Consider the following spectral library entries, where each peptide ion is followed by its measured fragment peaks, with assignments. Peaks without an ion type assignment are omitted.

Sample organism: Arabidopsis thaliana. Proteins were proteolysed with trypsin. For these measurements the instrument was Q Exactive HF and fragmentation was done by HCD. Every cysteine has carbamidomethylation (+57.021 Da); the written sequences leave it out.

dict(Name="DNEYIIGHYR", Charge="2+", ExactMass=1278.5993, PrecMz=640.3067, peakList=[(102.06, 14, "immonium E"), (110.07, 47, "immonium H"), (136.08, 79, "immonium Y"), (175.12, 19, "y1+"), (202.08, 9, "a2+"), (230.08, 79, "b2+"), (338.18, 11, "y2+"), (359.12, 88, "b3+"), (505.16, 10, "b4-NH3+"), (522.18, 47, "b4+"), (532.26, 100, "y4+"), (645.35, 98, "y5+"), (758.43, 82, "y6+"), (921.49, 48, "y7+")])
Confidence in the match: almost certain, 99%

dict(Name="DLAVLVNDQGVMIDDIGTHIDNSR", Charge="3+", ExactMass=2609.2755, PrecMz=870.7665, peakList=[(110.07, 3, "immonium H"), (171.11, 3, "internal AV"), (175.12, 3, "y1+"), (185.16, 5, "internal VL-CO"), (201.12, 32, "a2+"), (213.16, 11, "internal VL"), (229.12, 51, "b2+"), (245.13, 5, "y2-NH3+"), (284.20, 9, "internal LAV"), (300.16, 100, "b3+"), (371.23, 9, "a4+"), (376.20, 9, "y3+"), (399.22, 51, "b4+"), (484.31, 3, "a5+"), (491.22, 14, "y4+"), (512.31, 21, "b5+"), (604.31, 5, "y5+"), (611.38, 4, "b6+"), (741.36, 12, "y6+"), (743.85, 10, "y13++"), (821.89, 10, "y15++"), (842.41, 5, "y7+"), (877.41, 5, "y16-NH3++"), (899.44, 26, "y8+"), (943.45, 5, "y17++"), (1000.45, 23, "y18++"), (1012.52, 11, "y9+"), (1049.99, 25, "y19++"), (1106.54, 22, "y20++"), (1127.55, 11, "y10+"), (1242.57, 13, "y11+"), (1355.65, 9, "y12+"), (1486.70, 12, "y13+"), (1642.78, 4, "y15+")])
Confidence in the match: almost certain, 99%

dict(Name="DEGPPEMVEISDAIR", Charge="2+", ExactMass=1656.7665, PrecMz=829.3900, peakList=[(175.12, 30, "y1+"), (245.08, 12, "b2+"), (288.20, 12, "y2+"), (302.10, 72, "b3+"), (359.24, 10, "y3+"), (399.15, 11, "b4+"), (561.29, 30, "y5+"), (674.38, 11, "y6+"), (678.84, 100, "y12++"), (707.36, 12, "y13++"), (803.42, 40, "y7+"), (902.49, 44, "y8+"), (1033.52, 31, "y9+"), (1259.65, 54, "y11+")])
Confidence in the match: almost certain, 99%

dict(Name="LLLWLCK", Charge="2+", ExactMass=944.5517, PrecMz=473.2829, peakList=[(199.18, 100, "a2+"), (227.18, 53, "b2+"), (274.12, 9, "internal LC"), (300.17, 19, "internal LW"), (307.14, 51, "y2+"), (420.23, 43, "y3+"), (606.31, 44, "y4+"), (719.39, 85, "y5+")])
Confidence in the match: almost certain, 99%